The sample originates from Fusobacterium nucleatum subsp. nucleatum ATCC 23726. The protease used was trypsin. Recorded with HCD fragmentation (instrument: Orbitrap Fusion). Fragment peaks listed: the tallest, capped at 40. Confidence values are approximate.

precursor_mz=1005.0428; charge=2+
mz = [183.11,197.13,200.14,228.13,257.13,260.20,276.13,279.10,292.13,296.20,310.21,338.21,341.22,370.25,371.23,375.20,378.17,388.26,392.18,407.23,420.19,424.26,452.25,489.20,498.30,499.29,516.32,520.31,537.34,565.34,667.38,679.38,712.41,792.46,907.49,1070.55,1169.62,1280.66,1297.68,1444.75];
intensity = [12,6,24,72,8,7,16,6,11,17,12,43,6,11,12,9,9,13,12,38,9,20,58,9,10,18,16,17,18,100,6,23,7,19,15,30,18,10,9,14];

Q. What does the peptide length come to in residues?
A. Residue count: 16.

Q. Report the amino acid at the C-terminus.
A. It is lysine (K).

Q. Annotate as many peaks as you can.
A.
  260.20 y2
  388.26 y3
  516.32 y4
  679.38 y5
  792.46 y6
  907.49 y7
  1070.55 y8
  1169.62 y9
  1297.68 y10
  1444.75 y11
  338.21 b3
  452.25 b4
  565.34 b5
  712.41 b6
  370.25 y3-H2O
  371.23 y3-NH3
  498.30 y4-H2O
  499.29 y4-NH3
  1280.66 y10-NH3
  197.13 a2
  310.21 a3
  424.26 a4
  537.34 a5
  200.14 int. LN-CO
  228.13 int. LN
  257.13 int. QQ
  276.13 int. FQ
  279.10 int. YD
  292.13 int. YQ
  341.22 int. LLN
  375.20 int. NIF
  378.17 int. VYD
  392.18 int. YDL
  420.19 int. YQQ

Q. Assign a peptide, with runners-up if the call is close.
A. (-17.03)-QLLNIFQVYDLYQQLK
Assignment confidence: near certain, 99%

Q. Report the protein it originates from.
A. Alpha-1,4 glucan phosphorylase (glgP, D5RDL7), residues 556 to 571.